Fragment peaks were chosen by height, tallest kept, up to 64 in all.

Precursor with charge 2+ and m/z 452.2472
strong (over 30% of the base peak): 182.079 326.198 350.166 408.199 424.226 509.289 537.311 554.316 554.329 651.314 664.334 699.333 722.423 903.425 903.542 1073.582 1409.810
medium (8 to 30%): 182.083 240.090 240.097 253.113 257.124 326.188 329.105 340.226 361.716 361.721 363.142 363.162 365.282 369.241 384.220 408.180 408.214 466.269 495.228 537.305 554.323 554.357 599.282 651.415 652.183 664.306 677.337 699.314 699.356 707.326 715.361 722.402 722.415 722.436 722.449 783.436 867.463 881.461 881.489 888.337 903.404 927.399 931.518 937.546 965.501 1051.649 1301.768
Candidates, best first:
1. ILAAANPAY | low
2. TKLPNPAY | low
Observed mass: 902.480 Da
Peak assignments, taking the likeliest candidate: y1 (182.083) | y2 (253.113) | y3 (350.166) | b4 (369.241) | b6-NH3 (537.305) | b6 (554.329) | y7 (677.337) | b8 (722.423)

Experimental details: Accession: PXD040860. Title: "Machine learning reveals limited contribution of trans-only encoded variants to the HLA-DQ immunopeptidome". Sample species: Homo sapiens. Experimental condition: run type: fraction series; strain: IHW09060; material: HLA-homozygous B lymphoblastoid cells; medium: RPMI with 15% fetal bovine serum and sodium pyruvate; extract: HLA-DQ-bound peptides (SPVL3 antibody affinity eluate); fraction: RP-HPLC fraction 18. Digestion protocol: none (no protease). Spectrometer: TripleTOF 5600.